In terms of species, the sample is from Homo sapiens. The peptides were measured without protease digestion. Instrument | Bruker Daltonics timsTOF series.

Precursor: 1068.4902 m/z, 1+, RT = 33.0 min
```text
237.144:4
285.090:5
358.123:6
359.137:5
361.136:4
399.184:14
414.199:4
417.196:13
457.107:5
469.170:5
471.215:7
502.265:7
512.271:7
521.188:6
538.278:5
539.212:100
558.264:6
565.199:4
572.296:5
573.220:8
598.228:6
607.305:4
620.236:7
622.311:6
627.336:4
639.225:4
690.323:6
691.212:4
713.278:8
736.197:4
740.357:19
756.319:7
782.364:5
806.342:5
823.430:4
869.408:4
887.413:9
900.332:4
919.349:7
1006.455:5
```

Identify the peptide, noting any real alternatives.
LESSIPMEY
Conf.: 99%

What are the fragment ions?
b4-18 at 399.184; b4 at 417.196; b5-18 at 512.271; y4-18 at 521.188; y4 at 539.212; b6 at 627.336; b7-18 at 740.357; b8-18 at 869.408; b8 at 887.413

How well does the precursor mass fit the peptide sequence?
theoretical_mz=1068.4918; error=-1.5 ppm.

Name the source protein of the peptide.
Tudor domain-containing protein 3 (TDRD3, Q9H7E2), residues 544 to 552.

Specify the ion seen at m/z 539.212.
That peak, m/z 539.212, is y4: the last 4 residues (PMEY), charge 1+.

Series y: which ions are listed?
y4.